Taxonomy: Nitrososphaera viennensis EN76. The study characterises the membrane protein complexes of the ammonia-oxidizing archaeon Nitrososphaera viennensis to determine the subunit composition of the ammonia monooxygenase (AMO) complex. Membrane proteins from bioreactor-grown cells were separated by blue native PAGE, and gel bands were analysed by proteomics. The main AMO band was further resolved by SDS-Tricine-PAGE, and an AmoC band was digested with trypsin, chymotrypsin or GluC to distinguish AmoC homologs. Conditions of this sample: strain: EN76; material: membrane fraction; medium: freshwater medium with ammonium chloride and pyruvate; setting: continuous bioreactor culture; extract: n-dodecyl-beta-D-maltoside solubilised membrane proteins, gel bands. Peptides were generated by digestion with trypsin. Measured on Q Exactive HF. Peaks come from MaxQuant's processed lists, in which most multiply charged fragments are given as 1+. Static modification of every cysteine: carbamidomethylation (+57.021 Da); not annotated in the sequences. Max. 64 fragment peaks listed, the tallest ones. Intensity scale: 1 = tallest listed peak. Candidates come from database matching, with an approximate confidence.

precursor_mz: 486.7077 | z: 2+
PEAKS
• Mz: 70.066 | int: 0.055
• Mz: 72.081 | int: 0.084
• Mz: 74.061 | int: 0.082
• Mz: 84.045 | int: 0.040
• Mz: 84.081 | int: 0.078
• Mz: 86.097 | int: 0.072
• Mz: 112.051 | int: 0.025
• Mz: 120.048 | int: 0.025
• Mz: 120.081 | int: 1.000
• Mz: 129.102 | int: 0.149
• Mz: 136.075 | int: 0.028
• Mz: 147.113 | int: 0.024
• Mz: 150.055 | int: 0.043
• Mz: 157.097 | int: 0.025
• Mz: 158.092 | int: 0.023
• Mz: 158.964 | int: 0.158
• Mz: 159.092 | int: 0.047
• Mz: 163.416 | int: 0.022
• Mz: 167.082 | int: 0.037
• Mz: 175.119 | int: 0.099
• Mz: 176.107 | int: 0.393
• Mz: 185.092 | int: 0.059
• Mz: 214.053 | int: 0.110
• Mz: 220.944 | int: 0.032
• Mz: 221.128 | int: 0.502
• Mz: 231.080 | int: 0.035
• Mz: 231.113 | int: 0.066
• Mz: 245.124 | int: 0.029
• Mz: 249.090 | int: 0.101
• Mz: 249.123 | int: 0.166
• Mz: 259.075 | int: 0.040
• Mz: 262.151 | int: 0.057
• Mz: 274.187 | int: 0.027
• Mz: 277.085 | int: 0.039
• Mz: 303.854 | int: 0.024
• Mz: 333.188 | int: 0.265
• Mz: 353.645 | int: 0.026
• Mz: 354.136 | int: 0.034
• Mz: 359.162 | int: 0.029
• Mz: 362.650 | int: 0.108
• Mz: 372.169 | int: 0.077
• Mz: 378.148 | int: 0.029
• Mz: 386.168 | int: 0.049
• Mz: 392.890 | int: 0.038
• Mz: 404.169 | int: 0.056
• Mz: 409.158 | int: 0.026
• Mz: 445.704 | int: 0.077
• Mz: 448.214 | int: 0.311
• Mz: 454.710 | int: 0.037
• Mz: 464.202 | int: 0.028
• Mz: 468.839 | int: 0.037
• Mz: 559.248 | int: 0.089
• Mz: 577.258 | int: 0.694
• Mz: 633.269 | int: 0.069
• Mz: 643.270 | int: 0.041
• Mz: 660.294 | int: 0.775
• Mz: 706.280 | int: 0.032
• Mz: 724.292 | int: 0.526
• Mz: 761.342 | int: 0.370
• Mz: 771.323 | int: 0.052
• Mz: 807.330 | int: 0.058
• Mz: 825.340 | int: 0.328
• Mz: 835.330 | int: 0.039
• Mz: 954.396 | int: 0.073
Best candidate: FTM(+15.99)EDASR
Confidence in the match: 0.99
Error: -1.0 ppm
Bonds covered: 7 of 7
From protein: (R)-citramalate synthase (cimA, A0A060HCK4)
Residues: 158-165
Species: Nitrososphaera viennensis
Precursor neutral mass: 971.401 Da
Order not shown by the fragments: none
What each peak is: y1 +R = 175.119, y2 +S = 262.151, y3 +A = 333.188, y4 +D = 448.214, y5 +E = 577.258, y6 +M(+15.99) = 724.292, y6^2+ = 362.650, y7 +T = 825.340, b2 +FT = 249.123, y1-NH3 = 158.092, y2-NH3 = 245.124, y5-H2O = 559.248, y6-CH4SO = 660.294, y6-H2O = 706.280, y6-H2O^2+ = 353.645, y6-NH3^2+ = 354.136, y7-CH4SO = 761.342, y7-H2O = 807.330, y7-H2O^2+ = 404.169, b2-H2O = 231.113, b3-H2O = 378.148, a2 = 221.128, p-CH4SO^2+ = 454.710, int TM(+15.99)-H2O = 231.080, int TM(+15.99) = 249.090, int M(+15.99)E-H2O = 259.075, int M(+15.99)E = 277.085, imm(T) = 74.061, imm(E-H2O) = 84.045, imm(F) = 120.081